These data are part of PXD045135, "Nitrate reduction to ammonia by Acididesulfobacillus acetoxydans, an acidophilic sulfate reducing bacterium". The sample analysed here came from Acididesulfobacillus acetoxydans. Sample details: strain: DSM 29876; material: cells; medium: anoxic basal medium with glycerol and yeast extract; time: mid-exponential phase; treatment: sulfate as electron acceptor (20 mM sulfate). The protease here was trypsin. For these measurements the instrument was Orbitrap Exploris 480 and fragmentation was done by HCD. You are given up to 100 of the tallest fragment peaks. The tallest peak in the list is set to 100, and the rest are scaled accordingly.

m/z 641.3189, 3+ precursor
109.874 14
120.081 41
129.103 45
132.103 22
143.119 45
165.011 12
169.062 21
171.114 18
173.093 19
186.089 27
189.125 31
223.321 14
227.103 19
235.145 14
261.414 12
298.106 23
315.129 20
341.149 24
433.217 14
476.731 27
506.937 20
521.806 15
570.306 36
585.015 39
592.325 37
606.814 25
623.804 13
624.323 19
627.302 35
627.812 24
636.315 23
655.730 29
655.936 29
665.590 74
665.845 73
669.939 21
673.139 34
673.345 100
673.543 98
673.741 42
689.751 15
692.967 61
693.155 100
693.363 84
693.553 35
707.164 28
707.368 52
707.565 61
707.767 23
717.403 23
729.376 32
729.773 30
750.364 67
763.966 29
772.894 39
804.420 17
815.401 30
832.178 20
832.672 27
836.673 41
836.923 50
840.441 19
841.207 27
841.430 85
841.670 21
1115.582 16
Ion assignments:
120.081 → imm F
132.103 → y1
171.114 → y2-H2O
189.125 → y2
476.731 → b8 2+
627.302 → b11-H2O 2+
636.315 → b11 2+
750.364 → b13 2+
815.401 → b7
Peptide call: RAETLEDHFATLDFSGL
Posterior probability: 0.90
Modified residues: none
Error: +6.8 ppm
Taxon: Acididesulfobacillus acetoxydans
Order not shown by the fragments: R1-D7, F9-T11, L12-D13, F14-S15